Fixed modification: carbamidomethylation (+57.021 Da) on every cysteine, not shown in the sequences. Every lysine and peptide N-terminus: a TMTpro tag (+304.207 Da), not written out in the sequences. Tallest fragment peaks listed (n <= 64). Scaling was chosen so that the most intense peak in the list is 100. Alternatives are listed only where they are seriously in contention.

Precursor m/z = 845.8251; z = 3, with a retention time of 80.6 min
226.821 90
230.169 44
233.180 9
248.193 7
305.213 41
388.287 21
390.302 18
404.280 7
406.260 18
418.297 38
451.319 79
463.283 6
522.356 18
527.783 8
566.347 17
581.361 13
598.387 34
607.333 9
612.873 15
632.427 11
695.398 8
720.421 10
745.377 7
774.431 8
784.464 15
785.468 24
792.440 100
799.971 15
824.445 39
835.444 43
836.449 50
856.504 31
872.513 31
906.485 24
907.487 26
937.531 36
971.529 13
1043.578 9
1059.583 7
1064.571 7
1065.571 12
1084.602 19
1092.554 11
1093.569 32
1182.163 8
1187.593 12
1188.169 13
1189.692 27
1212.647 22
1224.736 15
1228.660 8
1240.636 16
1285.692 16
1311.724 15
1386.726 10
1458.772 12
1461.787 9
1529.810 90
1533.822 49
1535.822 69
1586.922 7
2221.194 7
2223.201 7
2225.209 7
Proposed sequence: LYNEIFQVKPEDK, 0.99
PTMs: only the fixed ones | Chemical formula: C99[13C]21H190N20[15N]6O32 | Calculated mass: 2534.4566 Da | Cleavages seen: 11 of 12 | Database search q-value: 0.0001 | Protein match: 4-hydroxyphenylpyruvate dioxygenase (Bd3543, Q6MHJ8) | Position in protein: 138-150 | Species: Bdellovibrio bacteriovorus | Precursor neutral mass: 2534.453 Da | Residues the ladder does not order: P10-E11
Matched peaks:
226.821 90 ?
230.169 44 ?
233.180 9 ?
248.193 7 ?
305.213 41 tag ion
388.287 21 ?
390.302 18 a1
404.280 7 ?
406.260 18 ?
418.297 38 b1
451.319 79 y1
463.283 6 ?
522.356 18 ?
527.783 8 ?
566.347 17 y2
581.361 13 b2
598.387 34 ?
607.333 9 ?
612.873 15 y5(2+)
632.427 11 ?
695.398 8 b3
720.421 10 ?
745.377 7 ?
774.431 8 y4-18
784.464 15 ?
785.468 24 ?
792.440 100 y4
799.971 15 y8(2+)
824.445 39 b4
835.444 43 ?
836.449 50 ?
856.504 31 y9(2+)
872.513 31 b9(2+)
906.485 24 ?
907.487 26 ?
937.531 36 b5
971.529 13 ?
1043.578 9 ?
1059.583 7 y12(2+)
1064.571 7 ?
1065.571 12 ?
1084.602 19 b6
1092.554 11 ?
1093.569 32 ?
1182.163 8 ?
1187.593 12 ?
1188.169 13 ?
1189.692 27 ?
1212.647 22 b7
1224.736 15 y5
1228.660 8 ?
1240.636 16 ?
1285.692 16 ?
1311.724 15 b8
1386.726 10 ?
1458.772 12 ?
1461.787 9 ?
1529.810 90 ?
1533.822 49 ?
1535.822 69 ?
1586.922 7 ?
2221.194 7 ?
2223.201 7 ?
2225.209 7 ?
Probably mixed in: TGGSLDAWFK (2+, m/z 845.47): b2 463.283, y2 598.387, b4 607.333, b5 720.421, y3 784.464, b6 835.444, b7 906.485, b8 1092.554

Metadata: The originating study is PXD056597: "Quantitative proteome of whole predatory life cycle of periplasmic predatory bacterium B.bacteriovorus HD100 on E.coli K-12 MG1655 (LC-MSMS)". The material is from Bdellovibrio bacteriovorus HD100. Sample details: strain: HD100 and K-12 MG1655; material: cell pellet; genotype: wild type; medium: Ca/HEPES buffer. Peptides were generated by digestion with trypsin. These spectra were measured on Orbitrap Fusion Lumos.